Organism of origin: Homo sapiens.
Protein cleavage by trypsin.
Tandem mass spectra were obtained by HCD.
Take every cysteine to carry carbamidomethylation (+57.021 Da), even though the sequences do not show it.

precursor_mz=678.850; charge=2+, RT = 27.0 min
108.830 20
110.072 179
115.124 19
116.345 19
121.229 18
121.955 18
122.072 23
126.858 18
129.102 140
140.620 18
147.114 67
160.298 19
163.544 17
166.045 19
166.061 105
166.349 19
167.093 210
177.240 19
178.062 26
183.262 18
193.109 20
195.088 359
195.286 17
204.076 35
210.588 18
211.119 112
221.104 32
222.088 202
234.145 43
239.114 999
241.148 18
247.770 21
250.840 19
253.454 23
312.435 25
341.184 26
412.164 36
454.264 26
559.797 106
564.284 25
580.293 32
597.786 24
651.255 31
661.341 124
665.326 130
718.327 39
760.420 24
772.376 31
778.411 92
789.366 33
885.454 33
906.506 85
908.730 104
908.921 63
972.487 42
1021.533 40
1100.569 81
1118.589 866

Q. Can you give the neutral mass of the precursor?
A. 1355.685 Da, where the mass equals 2 times (m/z − 1.00728).

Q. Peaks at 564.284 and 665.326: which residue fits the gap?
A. A gap of 101.042 fits threonine (T), residue mass 101.048.

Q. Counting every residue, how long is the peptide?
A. It has 12 residues.

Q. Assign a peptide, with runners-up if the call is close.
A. THPDKITGCLSK
P(correct): 0.99

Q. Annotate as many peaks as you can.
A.
147.114 y1
234.145 y2
564.284 y5
665.326 y6
778.411 y7
906.506 y8
1021.533 y9
1118.589 y10
559.797 y10++
239.114 b2
129.102 y1-H2O
1100.569 y10-H2O
221.104 b2-H2O
211.119 a2
341.184 internal-PDK
454.264 internal-PDKI
110.072 H immonium

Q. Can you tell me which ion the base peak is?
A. m/z 239.114 is labelled b2, which refers to the first 2 residues (TH), charge 1+.

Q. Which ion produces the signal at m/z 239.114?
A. That's b2 at m/z 239.114, in other words the first 2 residues (TH), charge 1+.